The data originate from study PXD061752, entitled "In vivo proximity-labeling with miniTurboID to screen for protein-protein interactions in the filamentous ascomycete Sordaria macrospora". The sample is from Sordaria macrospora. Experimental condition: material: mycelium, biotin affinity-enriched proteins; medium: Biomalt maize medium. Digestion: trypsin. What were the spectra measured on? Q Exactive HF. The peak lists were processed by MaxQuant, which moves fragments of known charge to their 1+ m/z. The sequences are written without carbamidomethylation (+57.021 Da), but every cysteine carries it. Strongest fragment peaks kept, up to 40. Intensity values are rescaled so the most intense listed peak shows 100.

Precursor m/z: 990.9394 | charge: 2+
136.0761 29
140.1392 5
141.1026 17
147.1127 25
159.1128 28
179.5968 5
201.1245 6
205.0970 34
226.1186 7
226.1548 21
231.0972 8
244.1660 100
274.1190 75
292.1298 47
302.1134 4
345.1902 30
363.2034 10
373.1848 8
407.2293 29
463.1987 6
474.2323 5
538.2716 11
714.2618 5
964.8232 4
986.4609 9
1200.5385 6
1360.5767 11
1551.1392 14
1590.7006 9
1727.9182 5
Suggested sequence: FGSVTECDVAS(fo)YVMYPK - highly likely
Modifications: formylation on S11 | Molecular formula: C88H129N19O29S2 | Bonds covered: 9 of 16 | Organism: Sordaria macrospora | Neutral mass: 1979.864 Da | Residues the ladder does not order: F1-G2, T5-E6, C7-V9, A10-V13
Labelled peaks:
136.0761 29 Y immonium
140.1392 5 unknown
141.1026 17 unknown
147.1127 25 y1
159.1128 28 unknown
179.5968 5 unknown
201.1245 6 int. VT
205.0970 34 b2
226.1186 7 unknown
226.1548 21 y2-H2O
231.0972 8 int. TE
244.1660 100 y2
274.1190 75 b3-H2O
292.1298 47 b3
302.1134 4 unknown
345.1902 30 unknown
363.2034 10 unknown
373.1848 8 b4-H2O
407.2293 29 y3
463.1987 6 unknown
474.2323 5 b5-H2O
538.2716 11 y4
714.2618 5 unknown
964.8232 4 unknown
986.4609 9 y8
1200.5385 6 unknown
1360.5767 11 y11
1551.1392 14 unknown
1590.7006 9 y13
1727.9182 5 unknown